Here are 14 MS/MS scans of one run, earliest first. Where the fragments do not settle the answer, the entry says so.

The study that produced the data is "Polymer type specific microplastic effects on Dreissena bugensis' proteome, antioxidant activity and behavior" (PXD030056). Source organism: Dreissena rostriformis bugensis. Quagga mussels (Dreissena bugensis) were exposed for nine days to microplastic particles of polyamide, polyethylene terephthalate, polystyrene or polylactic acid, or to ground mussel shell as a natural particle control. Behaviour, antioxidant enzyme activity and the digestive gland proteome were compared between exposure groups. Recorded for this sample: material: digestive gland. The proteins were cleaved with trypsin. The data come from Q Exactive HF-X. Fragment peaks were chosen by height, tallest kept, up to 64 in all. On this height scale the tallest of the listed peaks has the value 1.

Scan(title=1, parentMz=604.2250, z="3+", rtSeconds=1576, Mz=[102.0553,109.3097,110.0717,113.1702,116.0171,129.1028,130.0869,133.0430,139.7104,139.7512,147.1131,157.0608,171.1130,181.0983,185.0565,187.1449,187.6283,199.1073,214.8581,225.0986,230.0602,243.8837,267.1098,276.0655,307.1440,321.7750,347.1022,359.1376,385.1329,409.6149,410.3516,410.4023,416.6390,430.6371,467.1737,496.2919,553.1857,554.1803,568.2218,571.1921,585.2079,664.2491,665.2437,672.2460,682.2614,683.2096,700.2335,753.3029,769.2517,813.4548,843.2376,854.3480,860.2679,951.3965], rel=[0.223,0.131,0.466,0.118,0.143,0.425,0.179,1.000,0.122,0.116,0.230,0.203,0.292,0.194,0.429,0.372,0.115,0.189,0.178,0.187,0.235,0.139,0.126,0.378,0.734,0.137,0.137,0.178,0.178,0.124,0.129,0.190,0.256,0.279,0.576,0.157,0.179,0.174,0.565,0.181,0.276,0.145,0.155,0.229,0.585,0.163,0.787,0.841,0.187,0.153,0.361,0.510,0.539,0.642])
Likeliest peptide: C(+57.02)DASHEC(+57.02)PTGNTC(+71.04)C(+57.02)K (medium)
Explained peaks: immonium E at 102.0553 | immonium H at 110.0717 | y(1)-H2O at 129.1028 | y(1)-NH3 at 130.0869 | a(1) at 133.0430 | y(1) at 147.1131 | internal-PT-CO at 171.1130 | internal-PT-H2O at 181.0983 | internal-PT at 199.1073 | internal-SH at 225.0986 | internal-HE at 267.1098 | b(2) at 276.0655 | y(2) at 307.1440 | b(3) at 347.1022 | internal-C(+57.02)PT at 359.1376 | b(7)++ at 430.6371 | b(5)-H2O at 553.1857 | b(5) at 571.1921 | a(6) at 672.2460 | b(6) at 700.2335 | y(6) at 753.3029 | y(7) at 854.3480 | b(7) at 860.2679 | y(8) at 951.3965

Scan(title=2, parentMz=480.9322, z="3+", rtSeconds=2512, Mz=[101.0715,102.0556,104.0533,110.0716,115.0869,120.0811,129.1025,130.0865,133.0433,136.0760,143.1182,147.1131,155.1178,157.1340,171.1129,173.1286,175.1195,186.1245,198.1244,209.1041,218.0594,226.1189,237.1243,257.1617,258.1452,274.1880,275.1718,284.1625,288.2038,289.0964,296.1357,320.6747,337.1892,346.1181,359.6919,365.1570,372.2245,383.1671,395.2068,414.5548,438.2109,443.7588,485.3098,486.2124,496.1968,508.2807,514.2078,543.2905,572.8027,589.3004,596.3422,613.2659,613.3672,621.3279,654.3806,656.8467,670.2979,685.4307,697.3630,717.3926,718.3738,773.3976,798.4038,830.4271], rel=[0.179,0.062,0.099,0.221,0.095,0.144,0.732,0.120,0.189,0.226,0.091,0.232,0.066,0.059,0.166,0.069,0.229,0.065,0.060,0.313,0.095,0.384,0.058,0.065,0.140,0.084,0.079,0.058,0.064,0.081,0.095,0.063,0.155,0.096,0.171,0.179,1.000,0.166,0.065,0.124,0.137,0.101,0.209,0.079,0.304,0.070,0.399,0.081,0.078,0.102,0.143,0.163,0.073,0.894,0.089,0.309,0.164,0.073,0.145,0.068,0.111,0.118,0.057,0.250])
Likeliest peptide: unidentified

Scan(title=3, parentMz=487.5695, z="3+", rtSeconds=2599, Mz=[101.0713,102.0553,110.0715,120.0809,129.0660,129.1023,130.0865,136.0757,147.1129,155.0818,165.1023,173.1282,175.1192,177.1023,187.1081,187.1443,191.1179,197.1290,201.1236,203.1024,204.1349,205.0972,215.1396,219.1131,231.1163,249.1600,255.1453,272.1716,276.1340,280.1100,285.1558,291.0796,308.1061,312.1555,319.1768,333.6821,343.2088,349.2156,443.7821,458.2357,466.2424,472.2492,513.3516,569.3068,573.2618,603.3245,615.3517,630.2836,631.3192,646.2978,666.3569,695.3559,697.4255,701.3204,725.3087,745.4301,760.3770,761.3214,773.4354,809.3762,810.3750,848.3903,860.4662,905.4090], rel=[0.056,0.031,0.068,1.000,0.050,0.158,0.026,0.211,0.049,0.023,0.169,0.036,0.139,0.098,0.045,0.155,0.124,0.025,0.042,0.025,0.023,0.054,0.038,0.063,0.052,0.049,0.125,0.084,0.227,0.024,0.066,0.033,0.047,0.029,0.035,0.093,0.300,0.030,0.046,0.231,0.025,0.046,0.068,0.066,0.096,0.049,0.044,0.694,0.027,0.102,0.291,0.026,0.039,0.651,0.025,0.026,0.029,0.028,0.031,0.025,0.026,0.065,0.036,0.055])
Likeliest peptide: not identified

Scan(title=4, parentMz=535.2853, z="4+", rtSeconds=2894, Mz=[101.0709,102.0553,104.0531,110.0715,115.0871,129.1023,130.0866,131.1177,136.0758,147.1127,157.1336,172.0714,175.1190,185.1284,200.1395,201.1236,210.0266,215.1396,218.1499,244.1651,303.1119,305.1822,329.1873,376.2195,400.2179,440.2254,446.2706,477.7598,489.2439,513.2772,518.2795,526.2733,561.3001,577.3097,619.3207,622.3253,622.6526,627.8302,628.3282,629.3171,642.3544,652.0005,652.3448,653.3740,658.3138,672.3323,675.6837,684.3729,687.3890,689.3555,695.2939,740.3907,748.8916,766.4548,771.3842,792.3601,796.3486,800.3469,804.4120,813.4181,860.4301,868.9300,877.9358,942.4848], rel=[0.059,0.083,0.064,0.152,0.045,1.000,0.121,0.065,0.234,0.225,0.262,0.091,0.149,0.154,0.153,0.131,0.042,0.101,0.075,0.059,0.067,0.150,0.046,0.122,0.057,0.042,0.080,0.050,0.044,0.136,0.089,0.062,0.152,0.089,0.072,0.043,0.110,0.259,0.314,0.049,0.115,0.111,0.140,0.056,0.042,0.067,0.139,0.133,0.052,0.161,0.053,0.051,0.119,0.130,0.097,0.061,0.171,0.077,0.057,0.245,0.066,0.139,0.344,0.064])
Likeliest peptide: LAAKEEELT(+27.99)QLKNEHASAK (low); else LAAKEEELTQLK(+27.99)NEHASAK (very low)
Explained peaks under the best match: immonium Q at 101.0709 | immonium E at 102.0553 | immonium H at 110.0715 | y(1)-H2O at 129.1023 | y(1)-NH3 at 130.0866 | y(1) at 147.1127 | a(2) at 157.1336 | b(2) at 185.1284 | y(2)-H2O at 200.1395 | y(2)-NH3 at 201.1236 | y(2) at 218.1499 | y(3) at 305.1822 | y(4) at 376.2195 | internal-AAKE at 400.2179 | y(5) at 513.2772 | b(11)-NH3++ at 619.3207 | b(11)++ at 627.8302 | y(16)+++ at 628.3282 | b(6) at 642.3544 | y(17)+++ at 652.0005 | y(18)+++ at 675.6837 | y(12)++ at 684.3729 | b(13)-NH3++ at 740.3907 | b(13)++ at 748.8916 | b(7) at 771.3842 | b(14)-H2O++ at 804.4120 | b(14)++ at 813.4181 | y(15)-H2O++ at 868.9300 | y(15)++ at 877.9358

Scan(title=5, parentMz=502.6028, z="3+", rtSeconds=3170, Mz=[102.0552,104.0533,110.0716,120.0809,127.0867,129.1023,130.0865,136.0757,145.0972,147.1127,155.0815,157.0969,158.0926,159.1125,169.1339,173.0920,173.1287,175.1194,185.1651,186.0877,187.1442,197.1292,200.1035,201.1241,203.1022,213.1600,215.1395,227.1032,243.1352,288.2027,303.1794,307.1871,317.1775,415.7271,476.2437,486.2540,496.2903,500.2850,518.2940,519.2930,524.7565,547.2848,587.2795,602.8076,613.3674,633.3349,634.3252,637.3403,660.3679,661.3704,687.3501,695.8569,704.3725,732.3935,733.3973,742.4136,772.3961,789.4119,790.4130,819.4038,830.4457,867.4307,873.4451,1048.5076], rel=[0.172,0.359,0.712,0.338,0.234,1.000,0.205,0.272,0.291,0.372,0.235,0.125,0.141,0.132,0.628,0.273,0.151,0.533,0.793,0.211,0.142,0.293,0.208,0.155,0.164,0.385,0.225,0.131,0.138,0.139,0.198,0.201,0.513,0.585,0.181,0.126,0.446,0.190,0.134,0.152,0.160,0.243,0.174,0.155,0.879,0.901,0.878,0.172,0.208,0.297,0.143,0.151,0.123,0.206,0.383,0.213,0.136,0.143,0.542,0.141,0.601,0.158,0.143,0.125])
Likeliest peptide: RPIEHMEPEVLR (high)
Explained peaks: immonium E at 102.0552 | immonium M at 104.0533 | immonium H at 110.0716 | y(1)-NH3 at 158.0926 | y(1) at 175.1194 | y(2) at 288.2027 | y(5)++ at 307.1871 | b(5)++ at 317.1775 | b(4) at 496.2903 | y(5) at 613.3674 | y(6) at 742.4136 | y(7) at 873.4451

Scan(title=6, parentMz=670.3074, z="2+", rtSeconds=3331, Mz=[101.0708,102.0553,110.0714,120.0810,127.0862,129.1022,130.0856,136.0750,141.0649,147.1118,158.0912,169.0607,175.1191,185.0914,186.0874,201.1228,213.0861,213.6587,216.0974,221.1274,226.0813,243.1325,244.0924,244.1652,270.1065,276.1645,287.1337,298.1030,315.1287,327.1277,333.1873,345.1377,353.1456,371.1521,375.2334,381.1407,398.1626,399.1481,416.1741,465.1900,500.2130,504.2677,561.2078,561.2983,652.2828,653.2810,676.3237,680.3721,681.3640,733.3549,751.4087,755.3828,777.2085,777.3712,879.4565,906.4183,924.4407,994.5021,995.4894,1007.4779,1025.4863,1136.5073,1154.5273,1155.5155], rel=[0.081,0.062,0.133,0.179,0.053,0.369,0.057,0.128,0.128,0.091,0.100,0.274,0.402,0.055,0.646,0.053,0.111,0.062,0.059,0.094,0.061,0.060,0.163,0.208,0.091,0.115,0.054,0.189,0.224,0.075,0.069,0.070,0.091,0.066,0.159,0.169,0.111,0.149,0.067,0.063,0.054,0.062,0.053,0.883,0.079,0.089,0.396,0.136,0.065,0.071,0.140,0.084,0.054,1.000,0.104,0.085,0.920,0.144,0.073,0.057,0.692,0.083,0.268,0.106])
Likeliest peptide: not identified

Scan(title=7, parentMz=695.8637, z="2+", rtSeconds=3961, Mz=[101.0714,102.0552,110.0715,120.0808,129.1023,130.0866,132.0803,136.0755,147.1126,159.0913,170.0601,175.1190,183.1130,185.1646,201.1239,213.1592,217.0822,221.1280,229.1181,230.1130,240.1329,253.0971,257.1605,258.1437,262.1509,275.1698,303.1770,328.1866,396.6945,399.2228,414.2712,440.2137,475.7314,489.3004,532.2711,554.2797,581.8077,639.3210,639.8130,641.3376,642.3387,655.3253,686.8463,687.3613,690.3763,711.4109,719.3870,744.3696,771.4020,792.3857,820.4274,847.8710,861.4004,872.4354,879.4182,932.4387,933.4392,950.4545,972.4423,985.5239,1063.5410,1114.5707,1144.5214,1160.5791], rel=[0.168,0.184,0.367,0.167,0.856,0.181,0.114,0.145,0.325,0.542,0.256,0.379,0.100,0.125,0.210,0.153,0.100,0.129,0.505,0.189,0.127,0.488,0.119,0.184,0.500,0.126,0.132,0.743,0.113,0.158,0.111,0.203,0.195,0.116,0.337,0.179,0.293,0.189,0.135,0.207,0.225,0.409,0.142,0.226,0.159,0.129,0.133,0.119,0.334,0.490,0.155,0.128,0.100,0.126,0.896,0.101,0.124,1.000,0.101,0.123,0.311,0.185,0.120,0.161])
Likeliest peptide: IDVLASHTNHQR (high)
Explained peaks: immonium Q at 101.0714 | immonium H at 110.0715 | y(1) at 175.1190 | internal-VL-CO at 185.1646 | a(2) at 201.1239 | internal-VL at 213.1592 | b(2) at 229.1181 | y(2) at 303.1770 | b(3) at 328.1866 | y(6)++ at 396.6945 | internal-DVLA at 399.2228 | y(7)++ at 440.2137 | y(8)++ at 475.7314 | y(9)++ at 532.2711 | y(4) at 554.2797 | y(10)++ at 581.8077 | y(11)++ at 639.3210 | y(5) at 655.3253 | y(6) at 792.3857 | y(7)-H2O at 861.4004 | y(7) at 879.4182 | y(8)-H2O at 932.4387 | y(8) at 950.4545 | y(9) at 1063.5410

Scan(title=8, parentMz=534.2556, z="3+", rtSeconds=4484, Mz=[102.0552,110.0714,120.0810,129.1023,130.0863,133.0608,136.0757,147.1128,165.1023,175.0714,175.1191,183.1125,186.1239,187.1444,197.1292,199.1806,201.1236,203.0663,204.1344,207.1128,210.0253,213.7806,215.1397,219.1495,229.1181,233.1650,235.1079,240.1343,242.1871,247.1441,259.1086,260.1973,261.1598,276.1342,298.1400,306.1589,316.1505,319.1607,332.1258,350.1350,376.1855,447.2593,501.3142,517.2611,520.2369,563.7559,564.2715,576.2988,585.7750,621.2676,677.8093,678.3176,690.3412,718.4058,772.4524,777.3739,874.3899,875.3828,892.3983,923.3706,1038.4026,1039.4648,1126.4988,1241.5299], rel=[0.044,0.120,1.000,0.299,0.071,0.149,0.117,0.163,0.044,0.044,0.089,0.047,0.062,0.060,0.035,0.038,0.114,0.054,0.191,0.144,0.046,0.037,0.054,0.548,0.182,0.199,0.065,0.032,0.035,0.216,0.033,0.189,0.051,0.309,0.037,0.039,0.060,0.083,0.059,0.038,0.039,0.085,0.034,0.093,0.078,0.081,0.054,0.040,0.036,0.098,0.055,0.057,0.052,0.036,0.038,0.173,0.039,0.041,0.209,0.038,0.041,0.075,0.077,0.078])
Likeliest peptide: unknown

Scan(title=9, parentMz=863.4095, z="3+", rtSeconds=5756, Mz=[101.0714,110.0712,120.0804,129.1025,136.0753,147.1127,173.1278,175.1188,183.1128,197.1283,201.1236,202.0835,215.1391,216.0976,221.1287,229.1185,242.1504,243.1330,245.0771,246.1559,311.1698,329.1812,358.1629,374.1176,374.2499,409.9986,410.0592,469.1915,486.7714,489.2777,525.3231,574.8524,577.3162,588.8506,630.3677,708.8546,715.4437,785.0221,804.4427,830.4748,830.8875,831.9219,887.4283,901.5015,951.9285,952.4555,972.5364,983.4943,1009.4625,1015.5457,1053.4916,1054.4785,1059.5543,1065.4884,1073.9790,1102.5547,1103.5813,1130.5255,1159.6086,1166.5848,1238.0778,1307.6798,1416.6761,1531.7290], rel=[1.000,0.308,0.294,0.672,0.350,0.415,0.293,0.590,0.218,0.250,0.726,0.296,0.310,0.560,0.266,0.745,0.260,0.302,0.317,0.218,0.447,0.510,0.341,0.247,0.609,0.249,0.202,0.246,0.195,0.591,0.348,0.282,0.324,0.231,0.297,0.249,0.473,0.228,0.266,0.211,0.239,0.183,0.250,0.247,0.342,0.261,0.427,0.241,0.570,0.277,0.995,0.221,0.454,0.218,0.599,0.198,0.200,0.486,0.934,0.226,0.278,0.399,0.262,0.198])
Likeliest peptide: not identified

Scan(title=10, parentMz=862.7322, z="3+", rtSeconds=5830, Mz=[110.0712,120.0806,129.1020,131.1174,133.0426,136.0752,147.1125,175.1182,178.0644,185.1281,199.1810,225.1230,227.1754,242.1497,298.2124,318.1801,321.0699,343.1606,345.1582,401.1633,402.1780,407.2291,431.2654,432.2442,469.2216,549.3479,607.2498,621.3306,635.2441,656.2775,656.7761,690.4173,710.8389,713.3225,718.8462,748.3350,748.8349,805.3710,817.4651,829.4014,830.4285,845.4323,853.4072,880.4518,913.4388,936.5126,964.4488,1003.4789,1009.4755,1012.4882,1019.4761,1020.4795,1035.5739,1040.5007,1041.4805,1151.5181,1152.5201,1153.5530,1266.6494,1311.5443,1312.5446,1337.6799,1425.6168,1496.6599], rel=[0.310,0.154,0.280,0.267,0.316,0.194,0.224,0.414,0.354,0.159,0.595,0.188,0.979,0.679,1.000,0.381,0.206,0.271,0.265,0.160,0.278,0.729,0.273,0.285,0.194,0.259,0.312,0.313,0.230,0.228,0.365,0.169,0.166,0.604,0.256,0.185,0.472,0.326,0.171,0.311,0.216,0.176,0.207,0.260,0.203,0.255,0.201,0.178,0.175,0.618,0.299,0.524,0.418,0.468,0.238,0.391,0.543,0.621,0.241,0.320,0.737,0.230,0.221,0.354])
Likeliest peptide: LQC(+57.02)C(+57.02)PTSDGSAAAILC(+57.02)SEDFVRK selected as M+1 (high)
Explained peaks: immonium F at 120.0806 | y(1)-H2O at 129.1020 | immonium C(cam) at 133.0426 | y(1) at 147.1125 | b(2)-NH3 at 225.1230 | b(2) at 242.1497 | internal-AIL at 298.2124 | internal-PTSD at 401.1633 | b(3) at 402.1780 | y(4) at 549.3479 | y(7) at 880.4518 | y(17)++ at 913.4388 | y(19)-H2O++ at 1003.4789 | y(19)++ at 1012.4882 | y(9) at 1153.5530 | y(10) at 1266.6494 | y(11) at 1337.6799

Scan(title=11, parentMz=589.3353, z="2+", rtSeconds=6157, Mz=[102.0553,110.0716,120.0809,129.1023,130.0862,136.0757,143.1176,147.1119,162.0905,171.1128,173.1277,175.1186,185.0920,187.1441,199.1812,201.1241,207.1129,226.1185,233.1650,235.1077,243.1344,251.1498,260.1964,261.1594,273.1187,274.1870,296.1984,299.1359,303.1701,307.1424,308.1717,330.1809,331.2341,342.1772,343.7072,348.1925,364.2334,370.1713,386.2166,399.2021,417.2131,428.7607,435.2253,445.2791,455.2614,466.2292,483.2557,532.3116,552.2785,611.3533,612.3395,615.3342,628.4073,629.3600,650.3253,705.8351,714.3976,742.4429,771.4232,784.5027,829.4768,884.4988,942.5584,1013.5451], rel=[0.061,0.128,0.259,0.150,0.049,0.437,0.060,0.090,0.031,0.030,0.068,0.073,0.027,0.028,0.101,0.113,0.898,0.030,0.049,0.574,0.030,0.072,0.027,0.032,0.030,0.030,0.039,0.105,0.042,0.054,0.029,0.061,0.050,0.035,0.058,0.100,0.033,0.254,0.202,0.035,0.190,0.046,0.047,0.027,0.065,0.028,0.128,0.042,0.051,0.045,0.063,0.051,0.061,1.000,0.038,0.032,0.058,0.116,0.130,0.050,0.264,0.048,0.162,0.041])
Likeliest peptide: SFLSIPSNALK selected as M+1 (high)
Explained peaks: immonium F at 120.0809 | y(1)-H2O at 129.1023 | y(1)-NH3 at 130.0862 | y(1) at 147.1119 | internal-LS-CO at 173.1277 | internal-PS at 185.0920 | internal-LS at 201.1241 | a(2) at 207.1129 | internal-FL-CO at 233.1650 | b(2) at 235.1077 | y(2) at 260.1964 | internal-FL at 261.1594 | internal-SNA at 273.1187 | internal-PSN at 299.1359 | b(3)-H2O at 330.1809 | y(3) at 331.2341 | b(3) at 348.1925 | internal-PSNA at 370.1713 | b(4)-H2O at 417.2131 | b(4) at 435.2253 | y(4) at 445.2791 | internal-PSNAL at 483.2557 | y(5) at 532.3116 | y(6)-H2O at 611.3533 | y(6)-NH3 at 612.3395 | y(6) at 629.3600 | y(7) at 742.4429 | y(8) at 829.4768 | y(9) at 942.5584 | b(10)-NH3 at 1013.5451

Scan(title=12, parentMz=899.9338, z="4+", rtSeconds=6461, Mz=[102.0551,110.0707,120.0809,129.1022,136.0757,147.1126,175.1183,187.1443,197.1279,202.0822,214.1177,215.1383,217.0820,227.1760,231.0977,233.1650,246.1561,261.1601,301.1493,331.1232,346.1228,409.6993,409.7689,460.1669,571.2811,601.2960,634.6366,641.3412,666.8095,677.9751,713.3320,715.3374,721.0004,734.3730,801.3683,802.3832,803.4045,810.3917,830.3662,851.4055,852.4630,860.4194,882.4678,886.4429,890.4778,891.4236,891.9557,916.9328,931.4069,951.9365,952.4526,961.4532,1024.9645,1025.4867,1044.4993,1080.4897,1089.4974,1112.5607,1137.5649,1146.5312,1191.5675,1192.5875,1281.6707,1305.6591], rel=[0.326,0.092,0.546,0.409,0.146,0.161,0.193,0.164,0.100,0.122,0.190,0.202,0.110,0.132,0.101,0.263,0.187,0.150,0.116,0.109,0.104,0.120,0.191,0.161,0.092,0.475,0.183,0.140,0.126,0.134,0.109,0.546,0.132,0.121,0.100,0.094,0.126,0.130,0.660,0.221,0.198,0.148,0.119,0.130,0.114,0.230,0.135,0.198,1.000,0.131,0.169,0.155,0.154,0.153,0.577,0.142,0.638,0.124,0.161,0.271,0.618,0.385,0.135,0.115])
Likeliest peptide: TIKTEIEKNC(+57.02)EADSVNSEEILFLTDNPEEAR selected as M+2 (medium)
Explained peaks: immonium E at 102.0551 | immonium F at 120.0809 | y(1) at 175.1183 | a(2) at 187.1443 | b(2)-H2O at 197.1279 | internal-NS at 202.0822 | internal-VN at 214.1177 | b(2) at 215.1383 | internal-SE at 217.0820 | internal-IL at 227.1760 | internal-TE at 231.0977 | internal-LF-CO at 233.1650 | y(2) at 246.1561 | internal-LF at 261.1601 | y(5)++ at 301.1493 | internal-NSE at 331.1232 | internal-SEE at 346.1228 | internal-NSEE at 460.1669 | y(5) at 601.2960 | y(6) at 715.3374 | b(14)-H2O++ at 801.3683 | b(14)++ at 810.3917 | y(7) at 830.3662 | b(15)-NH3++ at 851.4055 | b(16)++ at 916.9328 | y(8) at 931.4069 | b(17)-NH3++ at 951.9365 | b(18)++ at 1024.9645 | y(9) at 1044.4993 | b(19)-H2O++ at 1080.4897 | b(19)++ at 1089.4974 | y(10) at 1191.5675

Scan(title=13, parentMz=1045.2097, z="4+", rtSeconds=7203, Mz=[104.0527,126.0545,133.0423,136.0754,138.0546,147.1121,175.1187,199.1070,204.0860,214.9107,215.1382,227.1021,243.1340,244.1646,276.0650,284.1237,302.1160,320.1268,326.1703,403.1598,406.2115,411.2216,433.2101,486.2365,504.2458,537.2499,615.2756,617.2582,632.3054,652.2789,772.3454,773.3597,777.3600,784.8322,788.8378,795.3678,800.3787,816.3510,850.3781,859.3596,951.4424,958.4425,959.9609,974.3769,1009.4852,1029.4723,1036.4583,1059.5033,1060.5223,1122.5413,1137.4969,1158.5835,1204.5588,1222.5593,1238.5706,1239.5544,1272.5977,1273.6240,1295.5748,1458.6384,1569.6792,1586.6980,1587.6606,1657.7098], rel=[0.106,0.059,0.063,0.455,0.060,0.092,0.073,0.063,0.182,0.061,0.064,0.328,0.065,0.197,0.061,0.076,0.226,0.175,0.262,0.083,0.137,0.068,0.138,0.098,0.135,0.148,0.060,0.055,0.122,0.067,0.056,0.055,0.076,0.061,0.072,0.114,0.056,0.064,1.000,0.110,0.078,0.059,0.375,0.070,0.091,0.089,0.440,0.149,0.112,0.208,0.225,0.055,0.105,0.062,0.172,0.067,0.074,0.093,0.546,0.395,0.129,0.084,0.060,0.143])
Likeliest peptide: IEC(+57.02)VDNQDGTC(+57.02)DVTYYPEVPGEYSINVTYADEHVPK selected as M+1 (fairly high)
Explained peaks: immonium C(cam) at 133.0423 | immonium Y at 136.0754 | y(1) at 147.1121 | a(2) at 215.1382 | b(2) at 243.1340 | y(2) at 244.1646 | internal-PGE at 284.1237 | internal-PEV at 326.1703 | b(3) at 403.1598 | b(5) at 617.2582 | b(7) at 859.3596 | y(17)-NH3++ at 951.4424 | y(17)++ at 959.9609 | b(8) at 974.3769 | y(18)++ at 1009.4852 | y(9) at 1059.5033 | y(20)++ at 1122.5413 | y(10) at 1158.5835 | y(11) at 1272.5977

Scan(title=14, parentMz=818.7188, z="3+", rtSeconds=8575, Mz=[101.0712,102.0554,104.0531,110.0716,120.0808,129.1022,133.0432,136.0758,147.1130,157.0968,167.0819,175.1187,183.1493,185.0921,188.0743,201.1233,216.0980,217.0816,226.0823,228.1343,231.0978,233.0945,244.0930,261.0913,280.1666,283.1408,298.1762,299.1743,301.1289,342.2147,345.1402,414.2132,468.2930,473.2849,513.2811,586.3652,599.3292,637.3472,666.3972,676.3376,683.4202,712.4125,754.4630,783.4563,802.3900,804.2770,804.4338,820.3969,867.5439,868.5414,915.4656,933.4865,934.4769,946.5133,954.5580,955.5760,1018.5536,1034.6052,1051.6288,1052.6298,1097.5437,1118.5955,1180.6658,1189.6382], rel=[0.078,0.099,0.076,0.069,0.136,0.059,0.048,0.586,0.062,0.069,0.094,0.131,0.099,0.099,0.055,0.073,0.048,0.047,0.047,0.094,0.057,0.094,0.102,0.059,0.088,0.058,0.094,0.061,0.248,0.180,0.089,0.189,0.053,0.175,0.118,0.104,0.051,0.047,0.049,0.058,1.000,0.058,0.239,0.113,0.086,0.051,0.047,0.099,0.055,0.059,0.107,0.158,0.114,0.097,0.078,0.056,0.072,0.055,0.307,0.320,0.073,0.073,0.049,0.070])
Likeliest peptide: MEQS(+27.99)NDAYAVQATAYALMAHIK (very low)
Explained peaks: immonium Q at 101.0712 | immonium E at 102.0554 | immonium M at 104.0531 | immonium H at 110.0716 | y(1)-H2O at 129.1022 | immonium Y at 136.0758 | y(1) at 147.1130 | a(2) at 233.0945 | b(2) at 261.0913 | y(4) at 468.2930 | y(5) at 599.3292 | y(6) at 712.4125 | y(7) at 783.4563 | b(7) at 804.2770 | y(8) at 946.5133 | y(20)++ at 1097.5437 | y(10) at 1118.5955 | y(11) at 1189.6382